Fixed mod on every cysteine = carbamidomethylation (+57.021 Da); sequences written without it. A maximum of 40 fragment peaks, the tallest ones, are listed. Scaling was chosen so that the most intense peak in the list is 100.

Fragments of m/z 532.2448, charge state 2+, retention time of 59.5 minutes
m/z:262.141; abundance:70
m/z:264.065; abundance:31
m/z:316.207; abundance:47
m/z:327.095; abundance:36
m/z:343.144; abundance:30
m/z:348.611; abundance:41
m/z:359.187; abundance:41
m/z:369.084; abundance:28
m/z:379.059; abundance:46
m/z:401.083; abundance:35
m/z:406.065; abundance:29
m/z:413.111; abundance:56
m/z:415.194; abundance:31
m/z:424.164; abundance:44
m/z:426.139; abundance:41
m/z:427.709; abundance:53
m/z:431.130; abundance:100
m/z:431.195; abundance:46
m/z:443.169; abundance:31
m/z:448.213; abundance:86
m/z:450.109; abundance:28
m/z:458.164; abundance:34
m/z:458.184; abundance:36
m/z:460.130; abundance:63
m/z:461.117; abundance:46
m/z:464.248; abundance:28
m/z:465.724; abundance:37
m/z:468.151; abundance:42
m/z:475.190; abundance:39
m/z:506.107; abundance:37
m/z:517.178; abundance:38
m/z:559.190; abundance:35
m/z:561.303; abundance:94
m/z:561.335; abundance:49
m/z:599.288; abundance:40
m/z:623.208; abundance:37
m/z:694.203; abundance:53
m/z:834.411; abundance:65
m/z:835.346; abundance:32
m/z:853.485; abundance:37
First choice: DNSWIWDK (50%) or DNSWLWDK (50%)
Precursor neutral mass: 1062.475 Da
Identified fragments (best match):
262.141 → y2
415.194 → IWD internal
431.195 → y3-NH3
448.213 → y3
465.724 → y7-H2O²⁺
561.303 → y4
834.411 → y6

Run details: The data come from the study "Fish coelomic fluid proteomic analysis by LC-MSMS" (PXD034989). The protein sample was treated with trypsin for digestion. Spectra were acquired on timsTOF Pro.